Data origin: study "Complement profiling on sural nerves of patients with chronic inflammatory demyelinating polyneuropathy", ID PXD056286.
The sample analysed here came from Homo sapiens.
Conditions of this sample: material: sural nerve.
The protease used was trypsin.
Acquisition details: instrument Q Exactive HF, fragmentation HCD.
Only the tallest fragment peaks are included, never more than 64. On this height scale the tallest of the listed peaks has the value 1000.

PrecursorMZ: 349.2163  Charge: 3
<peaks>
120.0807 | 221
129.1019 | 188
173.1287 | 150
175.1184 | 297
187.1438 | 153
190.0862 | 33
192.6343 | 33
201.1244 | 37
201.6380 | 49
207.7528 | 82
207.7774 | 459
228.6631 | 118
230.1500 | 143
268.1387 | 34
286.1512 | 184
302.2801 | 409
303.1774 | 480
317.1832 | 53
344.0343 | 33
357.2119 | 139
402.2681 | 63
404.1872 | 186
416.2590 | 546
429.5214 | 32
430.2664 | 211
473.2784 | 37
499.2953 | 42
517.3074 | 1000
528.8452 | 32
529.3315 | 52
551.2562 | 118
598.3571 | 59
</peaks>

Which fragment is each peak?
y1 (175.1184) | y2 (303.1774) | y3 (416.2590) | y4 (517.3074) | b2 (230.1500) | b3 (317.1832) | b4 (430.2664) | b5 (529.3315) | y2-NH3 (286.1512) | y4-H2O (499.2953) | y5-H2O (598.3571) | a4 (402.2681) | int(SI-CO) (173.1287) | int(SI) (201.1244)

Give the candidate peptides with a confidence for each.
TKSIVTLQR [almost certain]

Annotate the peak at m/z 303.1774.
Ion: y2. m/z: 303.1774. Corresponds to the last 2 residues (QR), charge 1+.

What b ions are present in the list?
b2, b3, b4 and b5.

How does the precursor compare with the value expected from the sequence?
The error is -2.0 ppm relative to the theoretical m/z of 349.2170.